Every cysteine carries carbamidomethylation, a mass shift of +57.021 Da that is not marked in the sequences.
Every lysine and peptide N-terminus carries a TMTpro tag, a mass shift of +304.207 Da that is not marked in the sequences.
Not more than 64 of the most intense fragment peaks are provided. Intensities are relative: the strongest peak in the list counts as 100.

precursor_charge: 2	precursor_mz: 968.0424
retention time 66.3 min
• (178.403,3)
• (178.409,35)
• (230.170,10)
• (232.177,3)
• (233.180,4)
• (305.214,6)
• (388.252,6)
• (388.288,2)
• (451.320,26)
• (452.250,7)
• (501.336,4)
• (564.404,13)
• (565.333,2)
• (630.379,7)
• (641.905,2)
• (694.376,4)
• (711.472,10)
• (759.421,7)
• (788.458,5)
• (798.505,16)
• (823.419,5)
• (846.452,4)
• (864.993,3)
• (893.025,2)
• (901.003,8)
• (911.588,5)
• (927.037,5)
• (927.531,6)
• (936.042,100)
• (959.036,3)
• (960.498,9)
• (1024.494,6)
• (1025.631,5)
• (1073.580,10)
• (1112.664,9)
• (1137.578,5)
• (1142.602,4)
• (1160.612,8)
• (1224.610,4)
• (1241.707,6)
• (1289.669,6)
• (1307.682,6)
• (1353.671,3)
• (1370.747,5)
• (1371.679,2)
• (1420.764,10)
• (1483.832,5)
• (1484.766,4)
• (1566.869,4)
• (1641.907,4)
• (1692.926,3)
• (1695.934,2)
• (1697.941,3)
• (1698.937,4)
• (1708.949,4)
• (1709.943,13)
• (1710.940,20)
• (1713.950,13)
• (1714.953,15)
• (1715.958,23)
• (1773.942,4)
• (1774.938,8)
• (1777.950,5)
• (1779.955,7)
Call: M(ox)LEESNLSFLK (confidence 99%)
Molecular formula: C74[13C]14H145N15[15N]4O26S; Calculated monoisotopic mass: 1934.0680 Da; Error: +1.2 ppm; Share of listed intensity explained: 57%; Bond coverage: 10 of 10; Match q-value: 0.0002; From protein: Caspase-8 (CASP8, Q14790); Protein positions: 53-63; Measured neutral mass: 1934.070 Da; Residues the ladder does not order: none
Identified fragments: 305.214 cleaved tag, 451.320 y1, 452.250 b1, 501.336 b2-CH4SO, 564.404 y2, 565.333 b2, 630.379 b3-CH4SO, 694.376 b3, 711.472 y3, 759.421 b4-CH4SO, 798.505 y4, 823.419 b4, 846.452 b5-CH4SO, 911.588 y5, 936.042 precursor-CH4SO^2+, 959.036 precursor-H2O^2+, 960.498 b6-CH4SO, 1024.494 b6, 1025.631 y6, 1073.580 b7-CH4SO, 1112.664 y7, 1137.578 b7, 1160.612 b8-CH4SO, 1224.610 b8, 1241.707 y8, 1307.682 b9-CH4SO, 1353.671 b9-H2O, 1370.747 y9, 1371.679 b9, 1420.764 b10-CH4SO, 1483.832 y10, 1484.766 b10

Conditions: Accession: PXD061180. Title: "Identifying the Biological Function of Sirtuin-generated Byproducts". The biological source of the sample is Homo sapiens. Recorded for this sample: strain: HCT116; material: cell lysate; extract: soluble fraction after 48-58 °C heat gradient; multiplexed treatments: water control, O-acetyl-ADP-ribose, ADP-ribose, nicotinamide, NAD, AMP (1 mM each). Digestion of the proteins employed trypsin. Recorded with HCD fragmentation (instrument: Orbitrap Fusion Lumos).